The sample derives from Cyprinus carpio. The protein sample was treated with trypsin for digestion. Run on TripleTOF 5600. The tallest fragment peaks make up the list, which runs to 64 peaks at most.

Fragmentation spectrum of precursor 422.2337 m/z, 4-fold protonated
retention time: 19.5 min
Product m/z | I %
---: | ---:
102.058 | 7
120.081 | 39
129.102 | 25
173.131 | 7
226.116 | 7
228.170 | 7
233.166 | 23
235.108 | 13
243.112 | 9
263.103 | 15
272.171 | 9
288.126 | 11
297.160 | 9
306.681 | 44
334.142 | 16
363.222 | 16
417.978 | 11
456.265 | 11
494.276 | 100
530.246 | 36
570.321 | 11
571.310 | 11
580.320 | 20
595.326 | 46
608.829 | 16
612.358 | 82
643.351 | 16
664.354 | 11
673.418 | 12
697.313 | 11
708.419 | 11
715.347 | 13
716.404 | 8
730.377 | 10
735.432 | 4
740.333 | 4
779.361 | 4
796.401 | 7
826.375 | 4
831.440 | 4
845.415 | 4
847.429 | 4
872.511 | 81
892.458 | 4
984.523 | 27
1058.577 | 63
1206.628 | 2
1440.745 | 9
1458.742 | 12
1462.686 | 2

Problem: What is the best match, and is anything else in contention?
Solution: VKNQGTADFLPSRPR
Confidence in the match: near certain

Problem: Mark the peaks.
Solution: y8^2 (494.28), y5 (612.36), y7 (872.51), y9 (1058.58), y5-NH3 (595.33), y5^2 (306.68), Imm-F (120.08), y10^2 (580.32), ADF internal (334.14), y6^2 (363.22), y11^2 (608.83), DF internal (263.10), DF-CO internal (235.11), y13 (1458.74), y10-H2O^2 (571.31), y12-NH3^2 (664.35), y6-NH3 (708.42), parent-NH3^4 (417.98), y2 (272.17), y13-H2O (1440.75), b2 (228.17), b8-H2O (796.40)

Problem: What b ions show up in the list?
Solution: b2.

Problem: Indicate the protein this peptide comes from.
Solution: Lysyl oxidase homolog (A0A8C1R348), residues 224 to 238 (shared; other genes: 14).

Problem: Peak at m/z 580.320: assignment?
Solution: The peak at m/z 580.320 comes from y10^2, that is, the last 10 residues (TADFLPSRPR), charge 2+.

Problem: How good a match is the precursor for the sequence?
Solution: Against the calculated m/z of 422.2325, the error is +2.8 ppm.